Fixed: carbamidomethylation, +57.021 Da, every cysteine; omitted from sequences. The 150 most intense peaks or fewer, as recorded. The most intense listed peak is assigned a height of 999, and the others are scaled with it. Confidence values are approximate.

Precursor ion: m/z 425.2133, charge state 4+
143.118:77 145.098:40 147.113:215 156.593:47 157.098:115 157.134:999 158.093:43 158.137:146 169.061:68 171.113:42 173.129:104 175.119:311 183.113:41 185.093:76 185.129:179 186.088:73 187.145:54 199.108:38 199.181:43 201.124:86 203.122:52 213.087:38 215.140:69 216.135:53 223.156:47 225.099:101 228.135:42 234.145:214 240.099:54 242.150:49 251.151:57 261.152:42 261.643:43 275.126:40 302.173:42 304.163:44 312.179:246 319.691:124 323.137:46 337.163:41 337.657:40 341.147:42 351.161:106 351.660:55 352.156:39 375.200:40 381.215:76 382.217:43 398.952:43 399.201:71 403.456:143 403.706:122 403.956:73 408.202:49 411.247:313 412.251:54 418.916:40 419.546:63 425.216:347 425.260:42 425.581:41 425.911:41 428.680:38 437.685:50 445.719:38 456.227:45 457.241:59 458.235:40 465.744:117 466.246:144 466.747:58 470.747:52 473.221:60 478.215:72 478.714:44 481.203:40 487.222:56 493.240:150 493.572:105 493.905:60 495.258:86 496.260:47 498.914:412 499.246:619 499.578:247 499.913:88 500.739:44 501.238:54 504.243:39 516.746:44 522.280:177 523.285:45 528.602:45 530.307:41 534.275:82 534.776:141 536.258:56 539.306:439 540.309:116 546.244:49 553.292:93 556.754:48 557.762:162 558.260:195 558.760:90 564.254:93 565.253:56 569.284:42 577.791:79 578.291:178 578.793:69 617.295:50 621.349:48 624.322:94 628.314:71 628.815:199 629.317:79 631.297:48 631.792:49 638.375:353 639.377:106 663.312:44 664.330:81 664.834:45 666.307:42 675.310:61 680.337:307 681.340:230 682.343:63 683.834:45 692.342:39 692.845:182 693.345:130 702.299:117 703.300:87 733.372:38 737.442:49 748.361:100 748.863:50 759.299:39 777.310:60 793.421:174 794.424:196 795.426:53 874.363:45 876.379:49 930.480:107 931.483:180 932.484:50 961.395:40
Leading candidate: SPCKEEETVVQVHR 99%
Mods: only the fixed ones | Elemental formula: C70H116N22O25S | Calculated monoisotopic mass: 1696.8203 Da | Explained intensity: 23% | Bonds covered: 9 of 13 | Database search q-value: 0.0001 | Stretches of unproven order: C3-K4, E5-T8
Annotation: 156.59 is y2 2+, 157.10 is a2, 158.09 is y1-NH3, 175.12 is y1, 185.09 is b2, 261.64 is y4-NH3 2+, 312.18 is y2, 319.69 is y5 2+, 403.46 is y13 4+, 403.71 is y13 4+ isotope, 403.96 is y13 4+ 2nd isotope, 411.25 is y3, 412.25 is y3 isotope, 425.22 is parent 4+, 473.22 is b4, 481.20 is b8 2+, 522.28 is y4-NH3, 523.29 is y4-NH3 isotope, 539.31 is y4, 540.31 is y4 isotope, 621.35 is y5-NH3, 638.38 is y5, 639.38 is y5 isotope, 737.44 is y6, 961.40 is b8
Probably co-isolated: AIQGATSHHLGQNFSK, 4+, precursor 424.72. Ions: 147.11 is y1, 185.13 is b2, 234.15 is y2, 381.22 is y3, 495.26 is y4, 680.34 is y6, 793.42 is y7, 930.48 is y8

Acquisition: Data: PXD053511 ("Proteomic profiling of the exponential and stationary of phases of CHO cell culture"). Biological source: Cricetulus griseus. Recorded for this sample: strain: CHO-K1GS (non-antibody producing); material: cell pellet; medium: CD FortiCHO with 4 mM L-glutamine; treatment: cycloheximide before harvest; dose: 100 µg/ml for 5 min; time: 96 h (exponential phase). Protein digestion was performed with trypsin. Acquired on Orbitrap Eclipse with HCD.